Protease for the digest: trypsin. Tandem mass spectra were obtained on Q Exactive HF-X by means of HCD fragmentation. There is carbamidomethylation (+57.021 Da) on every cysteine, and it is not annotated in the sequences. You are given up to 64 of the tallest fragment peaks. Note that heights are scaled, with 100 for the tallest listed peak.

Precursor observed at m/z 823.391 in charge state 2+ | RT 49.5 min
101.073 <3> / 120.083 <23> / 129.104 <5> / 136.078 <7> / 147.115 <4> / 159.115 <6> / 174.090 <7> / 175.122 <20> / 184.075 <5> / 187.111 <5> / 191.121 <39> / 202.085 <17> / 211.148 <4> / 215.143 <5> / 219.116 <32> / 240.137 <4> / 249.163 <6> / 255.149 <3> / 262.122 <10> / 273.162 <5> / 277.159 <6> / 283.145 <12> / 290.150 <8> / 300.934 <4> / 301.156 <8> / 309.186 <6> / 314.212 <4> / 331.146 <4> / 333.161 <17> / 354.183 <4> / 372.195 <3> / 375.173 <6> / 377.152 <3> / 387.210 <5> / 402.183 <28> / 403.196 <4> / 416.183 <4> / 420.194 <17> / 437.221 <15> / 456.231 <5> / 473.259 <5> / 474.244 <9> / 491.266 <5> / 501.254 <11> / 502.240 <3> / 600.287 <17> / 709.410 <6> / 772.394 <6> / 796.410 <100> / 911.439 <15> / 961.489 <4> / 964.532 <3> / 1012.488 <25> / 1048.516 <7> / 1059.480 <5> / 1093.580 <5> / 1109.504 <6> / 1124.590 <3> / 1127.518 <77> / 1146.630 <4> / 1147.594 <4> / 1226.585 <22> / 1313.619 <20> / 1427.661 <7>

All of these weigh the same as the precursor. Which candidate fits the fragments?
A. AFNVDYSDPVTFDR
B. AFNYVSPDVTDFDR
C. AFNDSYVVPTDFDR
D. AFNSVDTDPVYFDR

D = AFNSVDTDPVYFDR.

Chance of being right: 99%
Assignments: immonium F = 120.083, immonium Y = 136.078, int. SV-CO = 159.115, int. NS-CO = 174.090, y1+ = 175.122, int. NS-H2O = 184.075, int. SV = 187.111, a2+ = 191.121, int. NS = 202.085, b2+ = 219.116, int. FN = 262.122, int. NSV-H2O = 283.145, y2+ = 290.150, int. NSV = 301.156, b3+ = 333.161, b4-H2O+ = 402.183, int. NSVD = 416.183, b4+ = 420.194, y3+ = 437.221, b5-H2O+ = 501.254, b5-NH3+ = 502.240, y4+ = 600.287, y6+ = 796.410, y7+ = 911.439, y8+ = 1012.488, y9-H2O+ = 1109.504, y9+ = 1127.518, y10+ = 1226.585, y11+ = 1313.619, y12+ = 1427.661